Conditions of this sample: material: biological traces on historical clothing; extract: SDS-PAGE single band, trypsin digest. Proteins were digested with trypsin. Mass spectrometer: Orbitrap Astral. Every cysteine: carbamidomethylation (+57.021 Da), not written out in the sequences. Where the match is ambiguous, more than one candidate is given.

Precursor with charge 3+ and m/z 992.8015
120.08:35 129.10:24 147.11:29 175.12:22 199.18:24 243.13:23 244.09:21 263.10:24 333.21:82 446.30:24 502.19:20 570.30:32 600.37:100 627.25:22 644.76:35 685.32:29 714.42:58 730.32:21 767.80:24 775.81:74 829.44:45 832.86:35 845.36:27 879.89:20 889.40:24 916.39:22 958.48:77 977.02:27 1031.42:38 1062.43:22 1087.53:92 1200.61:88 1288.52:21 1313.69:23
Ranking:
1. LRDNADCADQEFDLLLEEDNPGLSVK	99%
Theoretical neutral mass: 2975.3818 Da
Order taken from the database: L1-A5, Q10-E11, F12-D13, P21-G22, S24-V25
Fragment matches:
- 120.08: imm(F)
- 129.10: y(1)-H2O+
- 147.11: y(1)+
- 243.13: internal-LE
- 244.09: internal-DQ
- 263.10: internal-FD
- 333.21: y(3)+
- 446.30: y(4)+
- 570.30: b(5)+
- 600.37: y(6)+
- 644.76: b(11)++
- 685.32: b(6)+
- 714.42: y(7)+
- 775.81: b(13)++
- 829.44: y(8)+
- 845.36: b(7)+
- 879.89: b(15)-H2O++
- 916.39: b(8)+
- 958.48: y(9)+
- 1031.42: b(9)+
- 1087.53: y(10)+
- 1200.61: y(11)+
- 1288.52: b(11)+
- 1313.69: y(12)+